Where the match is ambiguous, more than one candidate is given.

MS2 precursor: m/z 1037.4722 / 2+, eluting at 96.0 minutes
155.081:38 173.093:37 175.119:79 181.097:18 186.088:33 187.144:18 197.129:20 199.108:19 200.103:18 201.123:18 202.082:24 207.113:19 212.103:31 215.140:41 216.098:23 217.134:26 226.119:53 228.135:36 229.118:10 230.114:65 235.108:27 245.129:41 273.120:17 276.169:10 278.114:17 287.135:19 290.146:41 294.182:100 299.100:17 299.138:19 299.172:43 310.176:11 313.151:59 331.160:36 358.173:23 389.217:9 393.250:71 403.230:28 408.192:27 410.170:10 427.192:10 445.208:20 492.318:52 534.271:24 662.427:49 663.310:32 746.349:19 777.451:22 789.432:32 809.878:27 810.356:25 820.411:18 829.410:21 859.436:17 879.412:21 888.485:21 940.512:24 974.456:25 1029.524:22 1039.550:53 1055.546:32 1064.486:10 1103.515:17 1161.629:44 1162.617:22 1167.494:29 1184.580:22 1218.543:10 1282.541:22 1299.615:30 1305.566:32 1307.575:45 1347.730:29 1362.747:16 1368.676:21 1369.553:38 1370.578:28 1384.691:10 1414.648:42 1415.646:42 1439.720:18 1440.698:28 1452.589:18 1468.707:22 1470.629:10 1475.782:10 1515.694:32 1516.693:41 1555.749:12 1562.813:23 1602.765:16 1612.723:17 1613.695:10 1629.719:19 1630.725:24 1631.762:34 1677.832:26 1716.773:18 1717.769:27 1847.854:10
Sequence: ATANSNTDDEDYDGLVVFK (0.99)
PTMs: none | Precursor error: +6.0 ppm | Share of listed intensity explained: 32% | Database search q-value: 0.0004 | Neutral mass: 2072.930 Da | Order not fixed by the main ion series: A1-T2, A3-N4, G14-L15, F18-K19
Fragment annotation: 155.081: b2-18; 173.093: b2; 226.119: b3-18; 273.120: int ANS; 276.169: y2-18; 287.135: int TAN; 294.182: y2; 358.173: b4; 393.250: y3; 427.192: b5-18; 445.208: b5; 492.318: y4; 662.427: y6; 777.451: y7; 940.512: y8; 1055.546: y9; 1184.580: y10; 1299.615: y11; 1414.648: y12; 1415.646: y12 13C; 1515.694: y13; 1516.693: y13 13C; 1612.723: y14-17; 1629.719: y14; 1630.725: y14 13C; 1716.773: y15; 1717.769: y15 13C

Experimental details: Protease: trypsin. Recorded on Q Exactive.